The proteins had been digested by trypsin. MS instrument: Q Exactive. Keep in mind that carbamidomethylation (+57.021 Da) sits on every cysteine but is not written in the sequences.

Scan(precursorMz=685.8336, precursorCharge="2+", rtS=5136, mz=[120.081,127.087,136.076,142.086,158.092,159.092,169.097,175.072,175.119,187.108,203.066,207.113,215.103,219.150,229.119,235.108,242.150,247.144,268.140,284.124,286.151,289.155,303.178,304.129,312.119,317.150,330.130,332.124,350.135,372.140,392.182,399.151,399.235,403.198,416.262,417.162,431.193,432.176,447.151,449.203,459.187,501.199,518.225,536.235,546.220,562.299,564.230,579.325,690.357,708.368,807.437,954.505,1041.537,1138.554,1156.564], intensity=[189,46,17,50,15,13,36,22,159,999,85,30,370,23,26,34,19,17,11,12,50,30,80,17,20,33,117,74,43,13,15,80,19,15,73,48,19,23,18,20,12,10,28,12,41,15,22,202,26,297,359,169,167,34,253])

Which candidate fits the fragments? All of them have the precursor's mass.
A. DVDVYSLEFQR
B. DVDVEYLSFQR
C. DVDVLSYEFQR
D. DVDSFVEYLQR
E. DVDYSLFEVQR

D: DVDSFVEYLQR.

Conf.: 99%
Identified fragments: 175.119 is y1 +R; 303.178 is y2 +Q; 416.262 is y3 +L; 579.325 is y4 +Y; 708.368 is y5 +E; 807.437 is y6 +V; 954.505 is y7 +F; 1041.537 is y8 +S; 1156.564 is y9 +D; 215.103 is b2 +DV; 330.130 is b3 +D; 417.162 is b4 +S; 564.230 is b5 +F; 158.092 is y1-NH3; 286.151 is y2-NH3; 399.235 is y3-NH3; 562.299 is y4-NH3; 690.357 is y5-H2O; 1138.554 is y9-H2O; 312.119 is b3-H2O; 399.151 is b4-H2O; 546.220 is b5-H2O; 187.108 is a2; 536.235 is a5; 175.072 is DS-CO internal; 203.066 is DS internal; 207.113 is SF-CO internal; 219.150 is FV-CO internal; 229.119 is VE internal; 235.108 is SF internal; 242.150 is LQ internal; 247.144 is FV internal; 332.124 is DSF-H2O internal; 350.135 is DSF internal; 392.182 is VEY internal; 449.203 is VDSF internal; 120.081 is immonium F; 136.076 is immonium Y